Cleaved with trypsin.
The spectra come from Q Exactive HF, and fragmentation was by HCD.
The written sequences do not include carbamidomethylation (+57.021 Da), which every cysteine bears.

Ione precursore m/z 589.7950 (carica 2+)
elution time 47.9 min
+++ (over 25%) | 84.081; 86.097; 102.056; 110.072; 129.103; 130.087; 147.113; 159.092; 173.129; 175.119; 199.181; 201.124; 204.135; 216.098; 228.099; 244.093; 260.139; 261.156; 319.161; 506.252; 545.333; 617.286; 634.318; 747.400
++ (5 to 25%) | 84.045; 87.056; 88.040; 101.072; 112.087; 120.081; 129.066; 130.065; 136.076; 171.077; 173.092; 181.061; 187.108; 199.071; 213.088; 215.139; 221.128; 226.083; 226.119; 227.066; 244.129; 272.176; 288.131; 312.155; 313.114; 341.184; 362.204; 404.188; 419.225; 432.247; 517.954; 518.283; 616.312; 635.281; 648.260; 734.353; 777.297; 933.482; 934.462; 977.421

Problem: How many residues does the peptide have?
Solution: The peptide is 11 residues long.

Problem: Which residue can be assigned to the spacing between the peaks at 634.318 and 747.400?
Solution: Gap 113.082: leucine or isoleucine (L/I), residue mass 113.084.

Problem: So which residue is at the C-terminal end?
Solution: K (lysine).

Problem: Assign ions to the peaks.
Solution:
m/z 147.113: y1 +K
m/z 261.156: y2 +N
m/z 362.204: y3 +T
m/z 419.225: y4 +G
m/z 634.318: y6 +QS
m/z 747.400: y7 +L
m/z 933.482: y8 +W
m/z 129.103: y1-H2O
m/z 130.087: y1-NH3
m/z 244.129: y2-NH3
m/z 616.312: y6-H2O
m/z 617.286: y6-NH3
m/z 228.099: b3-H2O
m/z 84.045: imm Q-NH3
m/z 84.081: imm K-NH3
m/z 86.097: imm L/I
m/z 87.056: imm N
m/z 101.072: imm Q
m/z 159.092: imm W

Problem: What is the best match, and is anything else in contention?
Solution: GSTWLQSGTNK
Match confidence: 99%

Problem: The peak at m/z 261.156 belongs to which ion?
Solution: The ion observed at m/z 261.156 is y2. It represents the last 2 residues (NK), charge 1+.